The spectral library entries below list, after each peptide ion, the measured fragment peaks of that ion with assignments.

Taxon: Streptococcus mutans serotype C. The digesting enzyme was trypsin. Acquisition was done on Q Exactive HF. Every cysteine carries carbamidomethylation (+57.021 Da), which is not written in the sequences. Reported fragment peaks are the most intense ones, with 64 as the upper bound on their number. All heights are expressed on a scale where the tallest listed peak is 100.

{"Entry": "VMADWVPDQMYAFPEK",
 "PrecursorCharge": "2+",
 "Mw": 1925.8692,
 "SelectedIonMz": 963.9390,
 "peaks": [[136.076, 8, "imm. Y"], [155.118, 18], [159.091, 30, "imm. W"], [185.165, 5], [199.108, 5, "PE-28 internal"], [203.121, 30, "a2"], [213.087, 4, "PD internal"], [216.343, 6], [227.102, 8, "PE internal"], [231.116, 23, "b2"], [233.128, 7], [258.161, 11, "WV-28 internal"], [274.120, 7, "DW-28 internal"], [286.155, 13, "WV internal"], [302.113, 17, "DW internal"], [302.153, 5, "b3"], [318.111, 19, "MAD internal"], [341.145, 24, "PDQ internal"], [372.165, 7], [373.150, 19, "ADW internal"], [373.208, 40, "y3"], [389.181, 9], [401.180, 15, "DWV internal"], [417.180, 16, "b4"], [471.226, 9], [472.214, 14], [476.195, 11], [477.186, 4], [500.250, 4], [504.190, 11, "MADW internal"], [520.275, 25, "y4"], [558.237, 7], [559.251, 5], [571.286, 7], [575.263, 16, "a5"], [591.315, 14, "y5"], [603.259, 21, "b5"], [607.253, 6], [635.248, 12, "PDQMY internal"], [678.288, 7], [689.258, 7], [690.282, 5], [702.325, 8, "b6"], [706.285, 22, "PDQMYA internal"], [754.376, 10, "y6"], [808.333, 5], [825.360, 13], [836.332, 8], [853.354, 25], [885.417, 5, "y7"], [952.416, 4], [987.445, 5], [988.455, 8], [1013.476, 9, "y8"], [1086.507, 4], [1087.518, 5], [1128.489, 5], [1215.559, 5], [1216.564, 11], [1225.554, 100, "y10"], [1315.634, 7], [1324.626, 17, "y11"], [1444.681, 9], [1557.751, 5]]}
Assignment confidence: 0.99

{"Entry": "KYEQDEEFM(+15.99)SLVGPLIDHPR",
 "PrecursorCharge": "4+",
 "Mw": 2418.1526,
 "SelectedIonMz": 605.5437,
 "peaks": [[171.113, 41], [173.128, 53, "SL-28 internal"], [175.119, 40, "y1"], [183.149, 18], [185.130, 12], [185.165, 43, "LV-28 internal"], [199.180, 53], [201.123, 75, "SL internal"], [213.159, 16, "LV internal"], [215.139, 13], [216.574, 100], [235.074, 13, "M(+15.99)S internal"], [244.163, 18], [245.074, 14, "DE internal"], [252.104, 14], [272.170, 56, "y2"], [303.682, 61], [409.229, 75, "y3"], [424.244, 50, "y7^2+"], [424.739, 13], [452.752, 54, "y8^2+"], [502.282, 20, "y9^2+"], [524.257, 63, "y4"], [575.327, 15], [637.340, 82, "y5"], [750.411, 25], [784.919, 16], [798.410, 19], [822.434, 15], [847.475, 40, "y7"], [904.503, 97, "y8"], [922.369, 56, "b7"], [1003.560, 42, "y9"], [1069.442, 18, "b8"], [1070.443, 18, "b8 isotope"]]}
Assignment confidence: 0.99

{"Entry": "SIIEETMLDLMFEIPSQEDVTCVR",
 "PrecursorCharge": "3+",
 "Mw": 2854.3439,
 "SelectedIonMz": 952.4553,
 "peaks": [[201.123, 8, "b2"], [215.139, 2, "IE-28 internal"], [243.133, 3, "IE internal"], [251.122, 3, "MF-28 internal"], [259.092, 2, "EE internal"], [274.187, 2, "y2"], [277.118, 9, "FE internal"], [279.118, 2, "MF internal"], [295.140, 3, "PSQ-18 internal"], [303.651, 2], [303.695, 2], [313.150, 2, "PSQ internal"], [314.207, 3, "b3"], [342.131, 2], [360.159, 3, "MLD internal"], [372.179, 2, "IEE internal"], [408.158, 4, "MFE internal"], [434.220, 3, "y3"], [442.189, 3], [443.252, 3, "b4"], [461.206, 2, "TMLD internal"], [494.731, 2, "y8-18^2+"], [535.265, 10, "y4"], [542.254, 2], [554.281, 2, "b5-18"], [557.213, 4], [586.257, 2], [587.267, 2, "y10-17^2+"], [595.777, 13, "y10^2+"], [604.271, 2], [634.333, 11, "y5"], [637.318, 2], [655.335, 4, "b6-18"], [673.344, 4, "b6"], [719.296, 2], [749.358, 10, "y6"], [768.360, 3], [786.372, 5, "b7-18"], [804.379, 3, "b7"], [814.360, 2], [832.375, 4], [878.401, 11, "y7"], [899.449, 3, "b8-18"], [901.414, 2], [917.467, 4, "b8"], [945.450, 3], [963.424, 2], [989.443, 3, "y8-17"], [1006.465, 6, "y8"], [1014.482, 4, "b9-18"], [1032.492, 11, "b9"], [1076.490, 3], [1093.493, 14, "y9"], [1127.560, 3, "b10-18"], [1128.549, 2], [1145.568, 7, "b10"], [1172.542, 5, "y10-18"], [1173.529, 5, "y10-17"], [1190.546, 100, "y10"], [1258.606, 2, "b11-18"], [1276.614, 2, "b11"], [1303.633, 7, "y11"], [1432.681, 3, "y12"], [1579.750, 4, "y13"]]}
Assignment confidence: 0.99